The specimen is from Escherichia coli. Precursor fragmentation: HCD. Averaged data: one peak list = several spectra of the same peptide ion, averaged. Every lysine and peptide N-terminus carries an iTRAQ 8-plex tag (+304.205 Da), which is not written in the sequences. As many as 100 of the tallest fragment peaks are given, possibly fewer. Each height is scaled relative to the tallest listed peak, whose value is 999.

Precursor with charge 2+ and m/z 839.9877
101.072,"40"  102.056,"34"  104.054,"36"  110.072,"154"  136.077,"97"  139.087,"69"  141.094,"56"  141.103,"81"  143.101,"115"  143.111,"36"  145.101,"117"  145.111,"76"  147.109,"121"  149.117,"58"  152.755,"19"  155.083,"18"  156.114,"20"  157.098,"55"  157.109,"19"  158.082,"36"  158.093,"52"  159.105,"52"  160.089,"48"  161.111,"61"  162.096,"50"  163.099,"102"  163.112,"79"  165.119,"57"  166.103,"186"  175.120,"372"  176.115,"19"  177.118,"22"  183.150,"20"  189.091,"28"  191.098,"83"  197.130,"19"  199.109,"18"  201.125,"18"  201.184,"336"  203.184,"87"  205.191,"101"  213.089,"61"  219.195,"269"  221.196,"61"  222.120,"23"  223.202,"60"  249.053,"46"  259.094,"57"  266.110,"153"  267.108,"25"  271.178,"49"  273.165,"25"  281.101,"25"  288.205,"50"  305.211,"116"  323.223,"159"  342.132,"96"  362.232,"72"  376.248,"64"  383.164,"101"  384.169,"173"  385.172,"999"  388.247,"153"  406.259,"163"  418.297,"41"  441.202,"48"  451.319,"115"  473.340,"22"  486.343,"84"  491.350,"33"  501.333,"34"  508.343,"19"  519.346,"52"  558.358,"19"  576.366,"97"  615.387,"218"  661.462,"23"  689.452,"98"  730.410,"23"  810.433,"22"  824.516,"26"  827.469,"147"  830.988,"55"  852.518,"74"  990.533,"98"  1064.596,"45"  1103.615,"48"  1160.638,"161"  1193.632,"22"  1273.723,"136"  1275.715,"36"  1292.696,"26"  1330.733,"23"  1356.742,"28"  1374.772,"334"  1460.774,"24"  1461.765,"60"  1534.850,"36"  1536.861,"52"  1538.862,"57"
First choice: TLGLYPDEVVLR, 99%
Mods: only the fixed ones
Chemical formula: C70[13C]7H127N18[15N]O22
Matched intensity: 31%
Backbone bonds with an ion: 11 of 11
Protein match: 4-alpha-glucanotransferase (malQ, P15977)
Position in protein: 566-577
Residues whose order the peaks leave open: none
Annotation:
175.120 y1
288.205 y2
486.343 y4
615.387 y5
730.410 y6
827.469 y7
990.533 y8
1103.615 y9
1160.638 y10
1273.723 y11
406.259 b1
519.346 b2
576.366 b3
689.452 b4
852.518 b5
1064.596 b7
1193.632 b8
1292.696 b9
157.109 y1-H2O
158.093 y1-NH3
271.178 y2-NH3
810.433 y7-NH3
501.333 b2-H2O
558.358 b3-H2O
491.350 a2
661.462 a4
824.516 a5
830.988 prec-H2O^2+
342.132 PDE internal
441.202 PDEV internal
102.056 imm(E)
136.077 imm(Y)
305.211 whole tag